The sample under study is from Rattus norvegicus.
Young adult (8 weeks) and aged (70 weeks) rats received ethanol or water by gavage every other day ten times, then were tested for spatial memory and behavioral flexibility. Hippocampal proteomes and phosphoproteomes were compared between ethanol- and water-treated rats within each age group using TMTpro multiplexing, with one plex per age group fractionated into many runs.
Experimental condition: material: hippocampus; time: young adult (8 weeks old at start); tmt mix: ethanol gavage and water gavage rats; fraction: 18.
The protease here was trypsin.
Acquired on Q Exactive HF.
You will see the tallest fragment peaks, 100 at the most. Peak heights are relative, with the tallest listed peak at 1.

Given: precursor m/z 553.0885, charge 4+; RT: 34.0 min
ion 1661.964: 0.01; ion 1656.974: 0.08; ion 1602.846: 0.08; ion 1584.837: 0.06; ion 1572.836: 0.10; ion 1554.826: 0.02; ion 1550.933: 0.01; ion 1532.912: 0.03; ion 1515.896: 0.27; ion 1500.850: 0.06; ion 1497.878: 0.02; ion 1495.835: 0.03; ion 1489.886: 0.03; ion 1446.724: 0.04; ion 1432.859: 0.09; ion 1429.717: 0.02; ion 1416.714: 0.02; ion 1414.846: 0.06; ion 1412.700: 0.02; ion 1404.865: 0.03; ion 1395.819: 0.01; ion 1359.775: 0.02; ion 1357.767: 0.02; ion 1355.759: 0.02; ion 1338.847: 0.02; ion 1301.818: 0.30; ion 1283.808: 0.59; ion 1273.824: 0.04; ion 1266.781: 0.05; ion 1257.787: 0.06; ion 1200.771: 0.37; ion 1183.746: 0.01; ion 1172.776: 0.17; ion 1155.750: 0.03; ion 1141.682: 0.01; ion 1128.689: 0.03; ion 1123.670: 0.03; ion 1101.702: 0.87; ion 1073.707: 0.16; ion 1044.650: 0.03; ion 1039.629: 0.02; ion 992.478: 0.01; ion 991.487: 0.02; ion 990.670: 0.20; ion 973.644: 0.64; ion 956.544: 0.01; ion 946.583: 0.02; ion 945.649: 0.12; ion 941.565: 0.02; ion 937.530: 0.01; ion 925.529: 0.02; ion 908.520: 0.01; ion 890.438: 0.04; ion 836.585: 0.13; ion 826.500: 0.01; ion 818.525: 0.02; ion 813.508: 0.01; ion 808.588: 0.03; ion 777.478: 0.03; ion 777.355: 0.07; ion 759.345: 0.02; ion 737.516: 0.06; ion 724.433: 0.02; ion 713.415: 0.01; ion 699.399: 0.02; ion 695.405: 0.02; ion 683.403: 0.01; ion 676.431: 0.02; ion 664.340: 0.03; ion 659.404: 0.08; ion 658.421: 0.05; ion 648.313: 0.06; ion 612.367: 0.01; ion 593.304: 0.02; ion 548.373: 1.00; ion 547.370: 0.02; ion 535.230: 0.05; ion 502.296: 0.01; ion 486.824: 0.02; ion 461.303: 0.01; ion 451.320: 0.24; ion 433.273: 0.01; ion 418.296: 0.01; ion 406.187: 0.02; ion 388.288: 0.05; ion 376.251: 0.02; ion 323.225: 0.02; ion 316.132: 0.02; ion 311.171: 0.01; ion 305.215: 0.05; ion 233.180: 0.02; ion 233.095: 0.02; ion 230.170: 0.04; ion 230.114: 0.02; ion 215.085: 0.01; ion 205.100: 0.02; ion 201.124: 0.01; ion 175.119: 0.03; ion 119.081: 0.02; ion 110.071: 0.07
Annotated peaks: {"451.320": "y1 +K[+304.2071]", "548.373": "y2 +P", "676.431": "y3 +Q", "777.478": "y4 +T", "908.520": "y5 +M", "737.516": "b1 +[+304.2071]-K[+304.2071]", "836.585": "b2 +V", "973.644": "b3 +H", "1101.702": "b4 +Q", "1200.771": "b5 +V", "1301.818": "b6 +T", "1432.859": "b7 +M", "1661.964": "b9 +TQ", "658.421": "y3-H2O", "659.404": "y3-NH3", "1183.746": "b5-NH3", "1283.808": "b6-H2O", "1414.846": "b7-H2O", "1515.896": "b8-H2O", "808.588": "a2", "945.649": "a3", "1073.707": "a4", "1172.776": "a5", "1273.824": "a6", "1404.865": "a7", "201.124": "int VT", "205.100": "int TM-CO", "215.085": "int TM-H2O", "230.114": "int TQ", "233.095": "int TM", "110.071": "immonium H", "305.215": "whole tag"}
Best match: [+304.2071]-K[+304.2071]VHQVTMTQPK[+304.2071]
Estimated confidence: confident
Modified residues: a TMTpro tag on the N-terminus, a TMTpro tag on K1 and a TMTpro tag on K11
Theoretical neutral mass: 2208.3234 Da
Error: +0.7 ppm
Matched intensity: 73%
Bonds covered: 10 of 10
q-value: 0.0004
Protein match: Similar to CLIP-170-related protein (Predicted) (Clip3, A6J9W1)
Protein's organism: Rattus norvegicus
Neutral mass: 2208.325 Da